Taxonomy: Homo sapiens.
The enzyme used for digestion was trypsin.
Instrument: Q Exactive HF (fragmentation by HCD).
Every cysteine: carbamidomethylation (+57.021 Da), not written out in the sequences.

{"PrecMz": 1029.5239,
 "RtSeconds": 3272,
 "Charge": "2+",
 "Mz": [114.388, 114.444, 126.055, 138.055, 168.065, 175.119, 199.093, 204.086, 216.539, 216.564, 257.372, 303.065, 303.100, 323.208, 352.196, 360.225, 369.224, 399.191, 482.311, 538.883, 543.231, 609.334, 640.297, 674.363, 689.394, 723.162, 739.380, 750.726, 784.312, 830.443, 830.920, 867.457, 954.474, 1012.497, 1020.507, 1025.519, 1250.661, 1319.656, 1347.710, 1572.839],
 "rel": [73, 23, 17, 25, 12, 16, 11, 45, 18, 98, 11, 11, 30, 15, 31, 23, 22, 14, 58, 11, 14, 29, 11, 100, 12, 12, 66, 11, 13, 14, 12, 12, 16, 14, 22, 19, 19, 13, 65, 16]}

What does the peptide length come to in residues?
It contains 22 residues.

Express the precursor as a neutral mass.
First m/z − 1.00728, then × 2: 2057.033 Da.

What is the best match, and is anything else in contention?
[Gln->pyro-Glu]-QTSVSGPAPPKASGAPPGGQQR
Posterior probability: 99%

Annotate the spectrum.
y1: 175.119
int. PPK: 323.208
b4: 399.191
b6: 543.231
b7: 640.297
y14²⁺: 674.363
y7: 739.380
y18²⁺: 830.443
y9: 867.457
y10: 954.474
prec-H2O²⁺: 1020.507
y11: 1025.519
y13: 1250.661
b15: 1319.656
y14: 1347.710
y17: 1572.839

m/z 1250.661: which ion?
m/z 1250.661 is identified as y13, representing the last 13 residues (PKASGAPPGGQQR), charge 1+.

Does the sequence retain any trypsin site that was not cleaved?
1 missed: after K11.

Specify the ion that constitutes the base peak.
m/z 674.363 = y14²⁺; the last 14 residues (PPKASGAPPGGQQR), charge 2+.

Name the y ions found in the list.
y1, y7, y9, y10, y11, y13, y14, y17 and y18.